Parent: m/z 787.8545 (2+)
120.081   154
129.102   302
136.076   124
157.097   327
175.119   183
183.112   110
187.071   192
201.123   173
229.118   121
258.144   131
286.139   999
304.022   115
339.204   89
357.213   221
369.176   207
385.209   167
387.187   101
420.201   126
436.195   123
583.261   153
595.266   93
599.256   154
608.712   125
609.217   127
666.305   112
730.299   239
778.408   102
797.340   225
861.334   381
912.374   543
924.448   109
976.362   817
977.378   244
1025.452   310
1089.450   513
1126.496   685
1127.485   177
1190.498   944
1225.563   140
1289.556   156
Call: no confident match
Measured neutral mass: 1573.694 Da

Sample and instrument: Digested with trypsin. Recorded with HCD fragmentation (instrument: Q Exactive HF).